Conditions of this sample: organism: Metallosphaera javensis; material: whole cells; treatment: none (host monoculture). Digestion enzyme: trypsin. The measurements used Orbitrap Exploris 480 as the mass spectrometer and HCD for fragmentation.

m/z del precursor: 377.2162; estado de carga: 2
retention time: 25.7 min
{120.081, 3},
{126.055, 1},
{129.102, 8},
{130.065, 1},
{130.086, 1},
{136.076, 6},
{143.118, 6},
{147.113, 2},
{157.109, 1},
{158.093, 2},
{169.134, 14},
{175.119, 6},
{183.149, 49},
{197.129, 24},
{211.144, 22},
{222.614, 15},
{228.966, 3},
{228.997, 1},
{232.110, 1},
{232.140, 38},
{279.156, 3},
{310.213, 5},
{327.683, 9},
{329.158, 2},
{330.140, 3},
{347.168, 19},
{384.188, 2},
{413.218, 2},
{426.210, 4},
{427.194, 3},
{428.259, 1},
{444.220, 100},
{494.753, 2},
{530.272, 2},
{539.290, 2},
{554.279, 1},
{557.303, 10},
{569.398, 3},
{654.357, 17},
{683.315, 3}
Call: VPLPN[+0.9840]GR, 99%
Molecular formula: C33H56N10O10
Monoisotopic mass: 752.4181 Da
Precursor mass error: -0.3 ppm
Explained intensity: 87%
Backbone bonds with an ion: 6 of 6
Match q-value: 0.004
Observed mass: 752.418 Da
Order taken from the database: none
Marked peaks:
{120.081, 3} unknown,
{126.055, 1} unknown,
{129.102, 8} unknown,
{130.065, 1} unknown,
{130.086, 1} unknown,
{136.076, 6} unknown,
{143.118, 6} unknown,
{147.113, 2} unknown,
{157.109, 1} y1-H2O+,
{158.093, 2} y1-NH3+,
{169.134, 14} a2+,
{175.119, 6} y1+,
{183.149, 49} int PL-CO,
{197.129, 24} b2+,
{211.144, 22} int PL,
{222.614, 15} y4++,
{228.966, 3} unknown,
{228.997, 1} unknown,
{232.110, 1} unknown,
{232.140, 38} y2+,
{279.156, 3} y5++,
{310.213, 5} b3+,
{327.683, 9} y6++,
{329.158, 2} y3-H2O+,
{330.140, 3} y3-NH3+,
{347.168, 19} y3+,
{384.188, 2} unknown,
{413.218, 2} unknown,
{426.210, 4} y4-H2O+,
{427.194, 3} y4-NH3+,
{428.259, 1} unknown,
{444.220, 100} y4+,
{494.753, 2} unknown,
{530.272, 2} unknown,
{539.290, 2} unknown,
{554.279, 1} unknown,
{557.303, 10} y5+,
{569.398, 3} unknown,
{654.357, 17} y6+,
{683.315, 3} unknown